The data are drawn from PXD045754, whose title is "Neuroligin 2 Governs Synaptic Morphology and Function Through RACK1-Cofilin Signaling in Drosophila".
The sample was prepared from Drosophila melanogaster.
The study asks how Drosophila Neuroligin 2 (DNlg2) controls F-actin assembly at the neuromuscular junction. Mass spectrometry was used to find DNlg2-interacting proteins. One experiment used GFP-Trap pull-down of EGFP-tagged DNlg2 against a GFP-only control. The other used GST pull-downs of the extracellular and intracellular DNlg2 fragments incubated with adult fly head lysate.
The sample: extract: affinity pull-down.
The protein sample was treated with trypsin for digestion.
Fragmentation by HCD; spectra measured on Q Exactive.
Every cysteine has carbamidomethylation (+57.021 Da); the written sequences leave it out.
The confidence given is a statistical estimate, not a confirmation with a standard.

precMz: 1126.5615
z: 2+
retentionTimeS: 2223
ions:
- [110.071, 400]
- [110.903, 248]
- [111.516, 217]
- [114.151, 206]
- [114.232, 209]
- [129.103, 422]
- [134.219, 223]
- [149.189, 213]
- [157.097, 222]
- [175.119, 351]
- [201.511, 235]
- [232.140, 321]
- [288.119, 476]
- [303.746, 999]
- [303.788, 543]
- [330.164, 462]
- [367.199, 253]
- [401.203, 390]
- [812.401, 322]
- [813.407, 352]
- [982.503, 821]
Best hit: ITDAVSPEKDVDGLHTVNEGR - 90%
Elemental formula: C94H154N28O36
Monoisotopic mass: 2251.1081 Da
Backbone bonds with an ion: 7 of 20
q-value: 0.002
Peak assignments:
y9: 982.503
internal TDA: 288.119
b3: 330.164
H immonium: 110.071
b4: 401.203
b8: 813.407
y1: 175.119
y7: 812.401
y2: 232.140